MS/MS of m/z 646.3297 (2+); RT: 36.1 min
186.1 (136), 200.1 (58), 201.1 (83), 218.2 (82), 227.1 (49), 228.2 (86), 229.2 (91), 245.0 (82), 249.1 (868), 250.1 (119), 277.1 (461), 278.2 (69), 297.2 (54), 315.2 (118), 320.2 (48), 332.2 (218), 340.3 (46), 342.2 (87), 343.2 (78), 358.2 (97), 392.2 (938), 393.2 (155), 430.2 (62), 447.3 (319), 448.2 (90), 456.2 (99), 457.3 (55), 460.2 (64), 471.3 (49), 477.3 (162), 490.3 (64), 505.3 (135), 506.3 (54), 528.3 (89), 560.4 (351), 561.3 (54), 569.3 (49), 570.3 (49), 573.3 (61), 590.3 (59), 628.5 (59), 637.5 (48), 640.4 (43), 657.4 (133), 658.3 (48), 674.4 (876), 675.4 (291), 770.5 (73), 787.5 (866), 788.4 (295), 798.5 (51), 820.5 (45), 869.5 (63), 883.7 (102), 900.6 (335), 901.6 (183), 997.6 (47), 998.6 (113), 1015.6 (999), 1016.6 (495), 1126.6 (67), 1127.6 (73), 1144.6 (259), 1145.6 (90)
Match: FEDLLNLDNAK, probability 0.99
Mods: none
Elemental formula: C57H90N14O20
Precursor neutral mass: 1290.645 Da
Order not shown by the fragments: none
Peak identities:
200.1 → y2-18
201.1 → y2-17
218.2 → y2
249.1 → a2
277.1 → b2
315.2 → y3-17
332.2 → y3
392.2 → b3
393.2 → b3 isotope
430.2 → y4-17
447.3 → y4
448.2 → y4 isotope
477.3 → a4
505.3 → b4
506.3 → b4 isotope
560.4 → y5
561.3 → y5 isotope
590.3 → a5
637.5 → p-18^2+
657.4 → y6-17
658.3 → y6-17 isotope
674.4 → y6
675.4 → y6 isotope
770.5 → y7-17
787.5 → y7
788.4 → y7 isotope
900.6 → y8
901.6 → y8 isotope
997.6 → y9-18
998.6 → y9-17
1015.6 → y9
1016.6 → y9 isotope
1126.6 → y10-18
1144.6 → y10
1145.6 → b10

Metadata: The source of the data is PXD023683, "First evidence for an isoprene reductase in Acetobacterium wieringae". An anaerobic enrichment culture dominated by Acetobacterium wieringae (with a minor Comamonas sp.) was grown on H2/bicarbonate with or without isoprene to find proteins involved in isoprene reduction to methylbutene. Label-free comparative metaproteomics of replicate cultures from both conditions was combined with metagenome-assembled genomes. Recorded for this sample: organism: enrichment culture (Acetobacterium wieringae and Comamonas sp.); material: cells; medium: H2/bicarbonate minimal medium; treatment: no isoprene; time: 10 days. The protease here was trypsin. For these measurements the instrument was Orbitrap Fusion Lumos and fragmentation was done by HCD. Fragments were measured at unit resolution, so match them within 0.5 m/z.